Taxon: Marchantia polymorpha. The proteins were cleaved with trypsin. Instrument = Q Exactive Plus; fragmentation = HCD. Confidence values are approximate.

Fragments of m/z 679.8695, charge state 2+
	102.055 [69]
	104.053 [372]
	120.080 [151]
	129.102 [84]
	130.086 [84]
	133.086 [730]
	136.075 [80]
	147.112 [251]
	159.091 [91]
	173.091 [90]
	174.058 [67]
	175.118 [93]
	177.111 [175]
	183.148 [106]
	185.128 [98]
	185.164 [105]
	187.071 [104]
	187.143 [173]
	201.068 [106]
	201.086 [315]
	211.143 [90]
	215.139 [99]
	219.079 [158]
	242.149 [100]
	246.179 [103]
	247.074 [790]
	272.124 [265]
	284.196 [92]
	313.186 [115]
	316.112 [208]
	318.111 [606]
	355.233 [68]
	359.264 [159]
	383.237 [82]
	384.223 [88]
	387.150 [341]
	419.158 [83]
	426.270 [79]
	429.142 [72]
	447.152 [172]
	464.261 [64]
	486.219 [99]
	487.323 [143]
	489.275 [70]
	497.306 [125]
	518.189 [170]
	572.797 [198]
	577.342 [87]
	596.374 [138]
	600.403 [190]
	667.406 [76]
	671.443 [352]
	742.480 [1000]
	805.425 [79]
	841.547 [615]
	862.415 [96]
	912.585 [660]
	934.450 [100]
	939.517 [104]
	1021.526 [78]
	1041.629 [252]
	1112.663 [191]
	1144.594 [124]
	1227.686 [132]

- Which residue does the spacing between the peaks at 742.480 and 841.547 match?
  The gap comes to 99.067. The residue that fits is valine (V), residue mass 99.068.

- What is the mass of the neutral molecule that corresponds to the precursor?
  1357.724 Da, which is the difference m/z − 1.00728 multiplied by 2.

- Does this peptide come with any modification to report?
  No.

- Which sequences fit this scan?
  MDAEAVAALQLVK, 0.99

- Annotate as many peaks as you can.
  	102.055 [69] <imm(E)>
	104.053 [372] <imm(M)>
	120.080 [151] <?>
	129.102 [84] <y(1)-H2O>
	130.086 [84] <y(1)-NH3>
	133.086 [730] <?>
	136.075 [80] <?>
	147.112 [251] <y(1)>
	159.091 [91] <?>
	173.091 [90] <internal AE-CO>
	174.058 [67] <?>
	175.118 [93] <?>
	177.111 [175] <?>
	183.148 [106] <?>
	185.128 [98] <internal AL>
	185.164 [105] <?>
	187.071 [104] <internal DA>
	187.143 [173] <?>
	201.068 [106] <?>
	201.086 [315] <internal AE>
	211.143 [90] <?>
	215.139 [99] <?>
	219.079 [158] <a(2)>
	242.149 [100] <internal LQ>
	246.179 [103] <y(2)>
	247.074 [790] <b(2)>
	272.124 [265] <internal AEA>
	284.196 [92] <?>
	313.186 [115] <internal ALQ>
	316.112 [208] <internal DAE>
	318.111 [606] <b(3)>
	355.233 [68] <internal LQL>
	359.264 [159] <y(3)>
	383.237 [82] <?>
	384.223 [88] <internal AALQ>
	387.150 [341] <internal DAEA>
	419.158 [83] <a(4)>
	426.270 [79] <internal ALQL>
	429.142 [72] <b(4)-H2O>
	447.152 [172] <b(4)>
	464.261 [64] <?>
	486.219 [99] <?>
	487.323 [143] <y(4)>
	489.275 [70] <?>
	497.306 [125] <?>
	518.189 [170] <b(5)>
	572.797 [198] <?>
	577.342 [87] <?>
	596.374 [138] <?>
	600.403 [190] <y(5)>
	667.406 [76] <?>
	671.443 [352] <y(6)>
	742.480 [1000] <y(7)>
	805.425 [79] <?>
	841.547 [615] <y(8)>
	862.415 [96] <?>
	912.585 [660] <y(9)>
	934.450 [100] <?>
	939.517 [104] <?>
	1021.526 [78] <?>
	1041.629 [252] <y(10)>
	1112.663 [191] <y(11)>
	1144.594 [124] <?>
	1227.686 [132] <y(12)>

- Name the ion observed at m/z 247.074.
  You are looking at b(2) at m/z 247.074, which corresponds to the first 2 residues (MD), charge 1+.

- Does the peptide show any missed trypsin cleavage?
  No missed cleavages.